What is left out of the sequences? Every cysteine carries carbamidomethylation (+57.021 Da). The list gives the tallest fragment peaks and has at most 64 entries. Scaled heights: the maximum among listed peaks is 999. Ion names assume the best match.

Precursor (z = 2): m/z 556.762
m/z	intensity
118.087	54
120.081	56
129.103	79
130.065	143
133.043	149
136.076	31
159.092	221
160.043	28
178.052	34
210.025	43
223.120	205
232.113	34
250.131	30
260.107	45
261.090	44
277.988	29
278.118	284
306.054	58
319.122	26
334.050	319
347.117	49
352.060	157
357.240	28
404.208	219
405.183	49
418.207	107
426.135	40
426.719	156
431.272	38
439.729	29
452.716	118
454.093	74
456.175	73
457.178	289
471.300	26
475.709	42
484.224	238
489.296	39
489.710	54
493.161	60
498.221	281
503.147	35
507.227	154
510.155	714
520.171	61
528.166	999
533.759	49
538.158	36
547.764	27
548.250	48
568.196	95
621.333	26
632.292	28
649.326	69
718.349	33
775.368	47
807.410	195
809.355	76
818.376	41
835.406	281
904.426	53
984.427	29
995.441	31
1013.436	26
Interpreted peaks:
- 118.087: y1
- 120.081: imm F
- 133.043: imm C(cam)
- 159.092: imm W
- 260.107: y2-H2O
- 278.118: y2
- 418.207: b6^2
- 489.296: b4
- 489.710: b7-NH3^2
- 498.221: b7^2
- 548.250: parent-NH3^2
- 621.333: a5
- 649.326: b5
- 807.410: a6
- 818.376: b6-NH3
- 835.406: b6
- 984.427: y7
- 995.441: b7
Putative IDs:
* KRGFCWCV (prob. 0.99)
Modifications: only the fixed ones; Share of listed intensity explained: 28%; Cleavages seen: 5 of 7; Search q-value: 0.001; Protein match: Insulin-like growth factor-binding protein 3 (IGFBP3, P17936); Residues: 258-265; Organism: Homo sapiens; Precursor neutral mass: 1111.509 Da

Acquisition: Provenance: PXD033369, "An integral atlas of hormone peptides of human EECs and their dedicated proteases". The biological source of the sample is Homo sapiens. The sample: genotype: wild type. Take into account that no protease digestion was applied to these peptides. Note that the instrument was Orbitrap Exploris 480.